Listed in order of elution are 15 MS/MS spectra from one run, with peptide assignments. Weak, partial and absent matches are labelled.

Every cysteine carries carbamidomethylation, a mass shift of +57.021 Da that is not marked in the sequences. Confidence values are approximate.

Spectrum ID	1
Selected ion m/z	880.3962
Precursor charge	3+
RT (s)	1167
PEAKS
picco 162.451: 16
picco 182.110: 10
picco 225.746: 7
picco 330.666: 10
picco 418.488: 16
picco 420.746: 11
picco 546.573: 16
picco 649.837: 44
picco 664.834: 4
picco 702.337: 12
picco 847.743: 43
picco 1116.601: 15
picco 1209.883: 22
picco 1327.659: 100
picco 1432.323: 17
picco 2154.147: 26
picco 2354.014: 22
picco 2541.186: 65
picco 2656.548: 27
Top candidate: no reliable match

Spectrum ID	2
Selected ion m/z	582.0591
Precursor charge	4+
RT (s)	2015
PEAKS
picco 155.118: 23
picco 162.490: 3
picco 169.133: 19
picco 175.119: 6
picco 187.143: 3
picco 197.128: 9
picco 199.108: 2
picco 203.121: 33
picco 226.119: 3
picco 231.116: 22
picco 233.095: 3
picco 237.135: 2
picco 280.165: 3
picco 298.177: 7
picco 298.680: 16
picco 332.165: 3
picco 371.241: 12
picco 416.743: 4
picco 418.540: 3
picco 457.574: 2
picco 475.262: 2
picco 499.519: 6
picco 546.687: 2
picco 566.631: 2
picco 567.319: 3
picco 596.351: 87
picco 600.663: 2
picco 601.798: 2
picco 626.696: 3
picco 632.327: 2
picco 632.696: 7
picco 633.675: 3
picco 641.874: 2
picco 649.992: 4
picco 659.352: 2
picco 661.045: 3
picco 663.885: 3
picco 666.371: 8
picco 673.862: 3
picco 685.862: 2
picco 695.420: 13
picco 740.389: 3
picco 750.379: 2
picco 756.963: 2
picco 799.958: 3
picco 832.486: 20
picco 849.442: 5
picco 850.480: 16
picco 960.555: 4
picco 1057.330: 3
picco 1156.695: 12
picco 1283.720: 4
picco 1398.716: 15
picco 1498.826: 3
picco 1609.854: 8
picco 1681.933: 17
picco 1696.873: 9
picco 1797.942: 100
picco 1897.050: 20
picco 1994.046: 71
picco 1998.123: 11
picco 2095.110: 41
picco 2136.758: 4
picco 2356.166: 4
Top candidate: VMTPVTSGKTS[+79.9663]PVKHVPQPVR - more likely than not, 80%; alternatively VMTPVTSGKT[+79.9663]SPVKHVPQPVR - less likely, 15%
Peak identities (first sequence):
m/z 1797.942: y16
m/z 596.351: y5
m/z 1994.046: y18
m/z 2095.110: y19
m/z 203.121: a2
m/z 231.116: b2
m/z 832.486: y7
m/z 169.133: internal PV-CO
m/z 298.680: y5++
m/z 850.480: y16-H3PO4++
m/z 695.420: y6
m/z 1156.695: y10
m/z 371.241: y3
m/z 1696.873: y15
m/z 197.128: internal PV
m/z 1609.854: y14
m/z 298.177: internal TPV
m/z 175.119: y1
m/z 416.743: y7++
m/z 233.095: internal MT
m/z 226.119: internal PQ
m/z 332.165: b3
m/z 663.885: y12-H3PO4++
m/z 280.165: internal TPV-H2O
m/z 799.958: y15-H3PO4++
m/z 199.108: internal TP
m/z 237.135: internal HV

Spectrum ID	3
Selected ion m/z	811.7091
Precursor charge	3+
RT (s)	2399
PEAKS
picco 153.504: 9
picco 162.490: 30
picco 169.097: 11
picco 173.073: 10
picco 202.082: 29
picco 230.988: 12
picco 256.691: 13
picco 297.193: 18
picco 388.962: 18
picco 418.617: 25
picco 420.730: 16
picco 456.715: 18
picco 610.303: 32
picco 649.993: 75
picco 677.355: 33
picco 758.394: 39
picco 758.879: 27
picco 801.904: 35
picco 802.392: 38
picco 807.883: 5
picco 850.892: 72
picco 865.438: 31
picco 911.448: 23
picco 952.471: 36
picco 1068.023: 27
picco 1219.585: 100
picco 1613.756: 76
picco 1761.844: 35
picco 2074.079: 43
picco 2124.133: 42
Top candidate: SNSTETLSPAKS[+79.9663]PTSSTGSIASSR - more likely than not, 70%; alternatively SNSTETLSPAKSPT[+79.9663]SSTGSIASSR - less likely, 20%
Peak identities (first sequence):
m/z 1219.585: y13-H3PO4
m/z 1613.756: y16
m/z 850.892: y17++
m/z 758.394: y16-H3PO4++
m/z 952.471: y10
m/z 801.904: y17-H3PO4++
m/z 677.355: y7
m/z 610.303: y13-H3PO4++
m/z 865.438: y9
m/z 202.082: b2
m/z 297.193: internal PAK
m/z 169.097: internal PA

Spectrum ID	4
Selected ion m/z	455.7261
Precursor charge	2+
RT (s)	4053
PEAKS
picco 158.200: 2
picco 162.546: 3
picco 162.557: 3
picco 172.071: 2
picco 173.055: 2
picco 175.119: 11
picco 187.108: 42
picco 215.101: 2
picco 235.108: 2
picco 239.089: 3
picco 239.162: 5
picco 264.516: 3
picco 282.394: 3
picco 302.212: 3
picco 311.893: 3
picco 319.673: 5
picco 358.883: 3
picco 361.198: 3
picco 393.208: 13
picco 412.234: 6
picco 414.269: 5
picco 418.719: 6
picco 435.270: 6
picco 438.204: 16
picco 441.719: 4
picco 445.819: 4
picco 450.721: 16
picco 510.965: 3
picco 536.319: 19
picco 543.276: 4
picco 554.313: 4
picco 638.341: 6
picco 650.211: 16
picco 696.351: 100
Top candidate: DVCTFLR - about even, 40%
Peak identities:
m/z 696.351: y5
m/z 187.108: a2
m/z 536.319: y4
m/z 175.119: y1
m/z 435.270: y3
m/z 215.101: b2

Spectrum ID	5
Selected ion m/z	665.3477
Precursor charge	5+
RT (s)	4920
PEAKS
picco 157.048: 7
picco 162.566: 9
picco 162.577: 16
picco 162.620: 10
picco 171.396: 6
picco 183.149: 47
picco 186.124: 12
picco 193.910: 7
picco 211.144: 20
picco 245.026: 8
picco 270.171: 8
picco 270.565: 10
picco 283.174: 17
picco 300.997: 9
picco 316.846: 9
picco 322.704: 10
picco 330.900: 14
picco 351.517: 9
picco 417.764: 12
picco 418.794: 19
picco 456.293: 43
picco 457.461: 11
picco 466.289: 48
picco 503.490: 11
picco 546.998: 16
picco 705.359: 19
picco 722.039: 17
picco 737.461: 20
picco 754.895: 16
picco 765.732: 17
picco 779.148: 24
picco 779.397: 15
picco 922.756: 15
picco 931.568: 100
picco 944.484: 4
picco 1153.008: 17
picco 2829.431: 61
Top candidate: LPPGKPSAGDVNRPFSPPVHSSS[+79.9663]PPPLAPLAR - less likely, 25%; alternatively LPPGKPSAGDVNRPFSPPVHS[+79.9663]SSPPPLAPLAR - less likely, 15%; alternatively LPPGKPSAGDVNRPFS[+79.9663]PPVHSSSPPPLAPLAR - less likely, 5%; alternatively LPPGKPSAGDVNRPFSPPVHSS[+79.9663]SPPPLAPLAR - less likely, 5%
Peak identities (first sequence):
m/z 931.568: y9
m/z 466.289: y9++
m/z 183.149: a2
m/z 456.293: y4
m/z 211.144: b2
m/z 737.461: y7
m/z 705.359: y13++
m/z 283.174: internal PGK
m/z 754.895: y14++
m/z 186.124: internal GK
m/z 417.764: y8++

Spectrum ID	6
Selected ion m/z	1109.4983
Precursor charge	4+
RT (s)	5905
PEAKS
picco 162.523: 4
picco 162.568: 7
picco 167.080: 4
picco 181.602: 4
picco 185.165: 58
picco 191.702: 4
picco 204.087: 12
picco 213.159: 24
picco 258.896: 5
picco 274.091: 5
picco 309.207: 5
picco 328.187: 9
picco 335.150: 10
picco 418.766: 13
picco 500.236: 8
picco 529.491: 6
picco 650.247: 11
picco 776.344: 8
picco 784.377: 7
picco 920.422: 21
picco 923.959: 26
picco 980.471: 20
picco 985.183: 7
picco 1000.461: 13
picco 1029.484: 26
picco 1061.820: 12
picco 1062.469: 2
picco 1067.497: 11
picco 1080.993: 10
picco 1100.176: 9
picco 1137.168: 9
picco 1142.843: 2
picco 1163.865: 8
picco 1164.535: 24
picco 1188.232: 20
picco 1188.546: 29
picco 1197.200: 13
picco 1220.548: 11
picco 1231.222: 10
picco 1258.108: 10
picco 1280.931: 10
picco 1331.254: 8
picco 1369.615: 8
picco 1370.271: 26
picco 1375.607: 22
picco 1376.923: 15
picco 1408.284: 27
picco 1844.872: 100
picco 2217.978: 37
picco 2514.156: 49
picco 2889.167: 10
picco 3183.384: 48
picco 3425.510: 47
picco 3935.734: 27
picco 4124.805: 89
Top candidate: unassigned

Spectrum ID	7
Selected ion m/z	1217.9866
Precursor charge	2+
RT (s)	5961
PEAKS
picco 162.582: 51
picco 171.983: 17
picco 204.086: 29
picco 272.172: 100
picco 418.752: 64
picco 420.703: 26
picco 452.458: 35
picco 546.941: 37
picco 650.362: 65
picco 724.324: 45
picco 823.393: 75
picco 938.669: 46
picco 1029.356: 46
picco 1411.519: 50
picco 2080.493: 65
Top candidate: TDHGAEIVYQSPDIS[+79.9663]MDGS[+79.9663]PR - less likely, 25%; alternatively TDHGAEIVYQS[+79.9663]PDISMDGS[+79.9663]PR - less likely, 20%; alternatively TDHGAEIVY[+79.9663]QSPDISMDGS[+79.9663]PR - less likely, 10%
Peak identities (first sequence):
m/z 272.172: y2
m/z 823.393: b8
m/z 724.324: b7

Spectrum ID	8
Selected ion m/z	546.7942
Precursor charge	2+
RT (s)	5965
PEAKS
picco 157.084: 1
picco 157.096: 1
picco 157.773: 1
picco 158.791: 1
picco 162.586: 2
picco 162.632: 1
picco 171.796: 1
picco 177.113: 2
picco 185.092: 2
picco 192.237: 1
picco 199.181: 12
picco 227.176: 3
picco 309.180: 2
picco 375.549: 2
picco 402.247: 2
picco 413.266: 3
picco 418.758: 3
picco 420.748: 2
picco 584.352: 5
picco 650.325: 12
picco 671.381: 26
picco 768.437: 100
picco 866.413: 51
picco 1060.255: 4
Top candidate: not identified

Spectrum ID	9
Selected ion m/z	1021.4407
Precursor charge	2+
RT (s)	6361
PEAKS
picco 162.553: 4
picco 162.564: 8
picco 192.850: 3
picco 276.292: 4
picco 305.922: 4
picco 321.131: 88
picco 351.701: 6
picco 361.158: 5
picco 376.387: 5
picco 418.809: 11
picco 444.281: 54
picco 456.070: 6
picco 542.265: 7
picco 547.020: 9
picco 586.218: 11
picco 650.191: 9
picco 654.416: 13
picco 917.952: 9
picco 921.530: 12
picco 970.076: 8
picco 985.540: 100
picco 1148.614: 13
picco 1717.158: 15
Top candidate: SSSFGSS[+79.9663]SSYPM[+15.9949]SPIPSIK - less likely, 10%; alternatively SSSFGS[+79.9663]SSSYPM[+15.9949]SPIPSIK - less likely, 10%; alternatively S[+79.9663]SSFGSSSSYPM[+15.9949]SPIPSIK - less likely, 10%; alternatively SSS[+79.9663]FGSSSSYPM[+15.9949]SPIPSIK - less likely, 5%
Peak identities (first sequence):
m/z 985.540: y9
m/z 444.281: y4
m/z 654.416: y6
m/z 1148.614: y10
m/z 542.265: internal PM[+15.9949]SPI

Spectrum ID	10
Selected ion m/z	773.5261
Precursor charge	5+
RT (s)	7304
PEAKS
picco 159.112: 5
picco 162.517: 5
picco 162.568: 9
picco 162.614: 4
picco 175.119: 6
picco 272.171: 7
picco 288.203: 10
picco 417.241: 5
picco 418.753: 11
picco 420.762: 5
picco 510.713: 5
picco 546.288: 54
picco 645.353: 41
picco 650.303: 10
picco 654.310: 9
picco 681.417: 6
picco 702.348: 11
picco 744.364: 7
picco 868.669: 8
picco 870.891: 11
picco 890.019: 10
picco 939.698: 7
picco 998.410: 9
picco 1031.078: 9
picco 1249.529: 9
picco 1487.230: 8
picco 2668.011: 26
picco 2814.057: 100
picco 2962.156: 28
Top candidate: SAKDS[+79.9663]DDDEEVVHVDRDHFM[+15.9949]DEFFEQVEEIR - about even, 45%; alternatively S[+79.9663]AKDSDDDEEVVHVDRDHFM[+15.9949]DEFFEQVEEIR - about even, 40%
Peak identities (first sequence):
m/z 546.288: y4
m/z 645.353: y5
m/z 2962.156: b24
m/z 2668.011: b22
m/z 288.203: y2
m/z 890.019: b22+++
m/z 654.310: y10-H2O++
m/z 1031.078: b25+++
m/z 175.119: y1
m/z 417.241: y3

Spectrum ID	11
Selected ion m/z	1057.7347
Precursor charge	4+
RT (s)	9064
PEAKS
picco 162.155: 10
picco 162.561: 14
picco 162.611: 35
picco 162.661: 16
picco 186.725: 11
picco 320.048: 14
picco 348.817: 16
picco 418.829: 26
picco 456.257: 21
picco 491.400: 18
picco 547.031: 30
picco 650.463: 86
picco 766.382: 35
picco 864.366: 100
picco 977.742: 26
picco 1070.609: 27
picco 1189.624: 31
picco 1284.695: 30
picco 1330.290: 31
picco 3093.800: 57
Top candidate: unknown

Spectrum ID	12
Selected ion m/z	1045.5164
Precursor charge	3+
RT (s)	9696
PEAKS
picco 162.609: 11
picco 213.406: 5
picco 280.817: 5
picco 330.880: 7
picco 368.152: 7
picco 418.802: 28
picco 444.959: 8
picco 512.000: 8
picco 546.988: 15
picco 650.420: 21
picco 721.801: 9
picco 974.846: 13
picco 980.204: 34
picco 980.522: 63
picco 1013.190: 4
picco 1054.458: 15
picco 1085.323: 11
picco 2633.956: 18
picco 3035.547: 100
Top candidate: no peptide assigned

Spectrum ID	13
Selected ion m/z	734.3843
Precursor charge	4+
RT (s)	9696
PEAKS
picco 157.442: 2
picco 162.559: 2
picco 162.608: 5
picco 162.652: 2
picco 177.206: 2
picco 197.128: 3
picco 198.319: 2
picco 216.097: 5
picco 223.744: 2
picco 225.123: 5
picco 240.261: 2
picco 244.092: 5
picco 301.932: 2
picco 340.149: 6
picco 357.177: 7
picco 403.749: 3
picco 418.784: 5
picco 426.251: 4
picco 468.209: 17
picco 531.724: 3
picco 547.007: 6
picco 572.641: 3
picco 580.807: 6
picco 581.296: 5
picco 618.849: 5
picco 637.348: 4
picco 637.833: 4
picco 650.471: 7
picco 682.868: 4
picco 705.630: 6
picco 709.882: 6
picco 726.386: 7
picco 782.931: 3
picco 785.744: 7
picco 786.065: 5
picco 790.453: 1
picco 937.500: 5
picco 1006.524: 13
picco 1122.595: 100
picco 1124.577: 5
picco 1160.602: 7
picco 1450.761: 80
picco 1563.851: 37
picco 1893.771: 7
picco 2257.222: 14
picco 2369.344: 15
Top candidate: [-17.0265]-QLDQLSRLS[+79.9663]PGLLSQIPEEVREHVK - more likely than not, 80%; alternatively [-17.0265]-QLDQLS[+79.9663]RLSPGLLSQIPEEVREHVK - less likely, 10%
Peak identities (first sequence):
m/z 1122.595: y9
m/z 1450.761: y12
m/z 1563.851: y13
m/z 468.209: b4
m/z 2369.344: y21-H3PO4
m/z 1006.524: b9-H3PO4
m/z 357.177: internal LDQ
m/z 1160.602: b11-H3PO4
m/z 340.149: b3
m/z 580.807: b11-H3PO4++
m/z 709.882: precursor-H3PO4++++
m/z 937.500: b8
m/z 216.097: internal SQ
m/z 225.123: b2
m/z 581.296: b5
m/z 244.092: internal DQ
m/z 637.348: b12-H3PO4++
m/z 197.128: a2

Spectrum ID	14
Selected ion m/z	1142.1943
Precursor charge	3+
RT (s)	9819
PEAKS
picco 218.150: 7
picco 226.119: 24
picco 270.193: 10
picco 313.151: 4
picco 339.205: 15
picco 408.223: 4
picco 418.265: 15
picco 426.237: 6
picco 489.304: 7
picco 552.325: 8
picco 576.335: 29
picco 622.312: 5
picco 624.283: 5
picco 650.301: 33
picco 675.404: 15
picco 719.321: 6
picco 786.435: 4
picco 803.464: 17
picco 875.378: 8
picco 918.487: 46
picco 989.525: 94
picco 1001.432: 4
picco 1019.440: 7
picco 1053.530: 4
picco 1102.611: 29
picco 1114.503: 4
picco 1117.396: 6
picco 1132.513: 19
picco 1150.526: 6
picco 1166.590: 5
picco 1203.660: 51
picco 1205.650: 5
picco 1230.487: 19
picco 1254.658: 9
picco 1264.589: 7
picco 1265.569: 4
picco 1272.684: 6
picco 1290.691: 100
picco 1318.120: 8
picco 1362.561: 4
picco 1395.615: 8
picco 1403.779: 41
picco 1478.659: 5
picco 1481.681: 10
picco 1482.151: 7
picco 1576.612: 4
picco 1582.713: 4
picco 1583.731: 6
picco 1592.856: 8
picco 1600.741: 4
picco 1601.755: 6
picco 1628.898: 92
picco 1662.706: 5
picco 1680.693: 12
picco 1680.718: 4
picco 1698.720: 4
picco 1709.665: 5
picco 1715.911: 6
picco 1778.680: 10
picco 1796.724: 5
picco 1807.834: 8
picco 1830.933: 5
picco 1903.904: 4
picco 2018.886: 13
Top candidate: RLS[+79.9663]NVS[+79.9663]SSGSINMTDSPQLSTLADQVSASLAK - about even, 45%; alternatively RLS[+79.9663]NVSSS[+79.9663]GSINMTDSPQLSTLADQVSASLAK - less likely, 25%; alternatively RLS[+79.9663]NVSS[+79.9663]SGSINMTDSPQLSTLADQVSASLAK - less likely, 20%; alternatively RLS[+79.9663]NVSSSGS[+79.9663]INMTDSPQLSTLADQVSASLAK - less likely, 5%
Peak identities (first sequence):
m/z 1290.691: y13
m/z 989.525: y10
m/z 1628.898: y16
m/z 1203.660: y12
m/z 918.487: y9
m/z 1403.779: y14
m/z 650.301: b5
m/z 576.335: y6
m/z 1102.611: y11
m/z 226.119: internal PQ
m/z 1230.487: b11-H2O
m/z 803.464: y8
m/z 418.265: y4
m/z 675.404: y7
m/z 339.205: internal PQL
m/z 1778.680: b16-H2O
m/z 270.193: b2
m/z 552.325: b5-H3PO4
m/z 1395.615: b13-H3PO4
m/z 489.304: y5
m/z 218.150: y2
m/z 1117.396: b10-H2O
m/z 1272.684: y13-H2O
m/z 1715.911: y17
m/z 1150.526: b11-H3PO4
m/z 426.237: internal SPQL
m/z 719.321: b6-H3PO4
m/z 1830.933: y18
m/z 622.312: a5
m/z 1709.665: b15
m/z 1698.720: b16-H3PO4
m/z 1576.612: b14-H2O
m/z 313.151: internal SPQ
m/z 1362.561: b12
m/z 786.435: y8-NH3

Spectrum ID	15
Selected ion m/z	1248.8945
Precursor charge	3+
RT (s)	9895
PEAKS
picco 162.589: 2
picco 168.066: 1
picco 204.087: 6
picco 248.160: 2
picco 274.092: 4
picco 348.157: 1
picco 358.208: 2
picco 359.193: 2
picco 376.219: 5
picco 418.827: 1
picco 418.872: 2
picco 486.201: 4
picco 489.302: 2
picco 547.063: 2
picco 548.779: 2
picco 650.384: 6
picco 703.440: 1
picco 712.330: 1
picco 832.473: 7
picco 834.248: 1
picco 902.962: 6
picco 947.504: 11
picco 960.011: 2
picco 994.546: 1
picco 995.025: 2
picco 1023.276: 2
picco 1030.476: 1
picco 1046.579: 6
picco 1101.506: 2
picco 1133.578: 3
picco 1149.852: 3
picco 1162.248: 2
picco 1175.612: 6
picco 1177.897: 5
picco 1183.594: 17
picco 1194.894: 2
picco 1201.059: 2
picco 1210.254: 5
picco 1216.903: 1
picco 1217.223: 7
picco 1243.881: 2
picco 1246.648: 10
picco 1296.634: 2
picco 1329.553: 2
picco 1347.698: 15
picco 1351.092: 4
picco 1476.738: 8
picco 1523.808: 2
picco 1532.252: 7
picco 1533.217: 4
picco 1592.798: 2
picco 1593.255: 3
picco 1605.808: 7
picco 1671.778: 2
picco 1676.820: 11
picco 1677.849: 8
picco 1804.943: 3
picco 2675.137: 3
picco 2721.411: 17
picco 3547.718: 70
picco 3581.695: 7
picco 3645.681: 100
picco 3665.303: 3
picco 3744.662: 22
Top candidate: SLM[+15.9949]S[+79.9663]S[+79.9663]PEDLTKDFEALKAEETAEVDETLLQTK - more likely than not, 80%; alternatively S[+79.9663]LM[+15.9949]SS[+79.9663]PEDLTKDFEALKAEETAEVDETLLQTK - less likely, 10%
Peak identities (first sequence):
m/z 3744.662: precursor
m/z 1347.698: y12
m/z 1676.820: y15
m/z 947.504: y8
m/z 1246.648: y11
m/z 1476.738: y13
m/z 832.473: y7
m/z 1532.252: y27++
m/z 1175.612: y10
m/z 902.962: y16++
m/z 1046.579: y9
m/z 376.219: y3
m/z 248.160: y2
m/z 995.025: y18++
m/z 489.302: y4
m/z 1296.634: y23-NH3++
m/z 359.193: y3-NH3
m/z 1023.276: b8
m/z 358.208: y3-H2O
m/z 703.440: y6
m/z 348.157: b3

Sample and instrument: The biological material was derived from Carassius carassius. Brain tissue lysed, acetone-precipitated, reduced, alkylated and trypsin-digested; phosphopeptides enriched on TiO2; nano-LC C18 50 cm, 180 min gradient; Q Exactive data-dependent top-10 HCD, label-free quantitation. The digesting enzyme was trypsin. MS instrument: Q Exactive.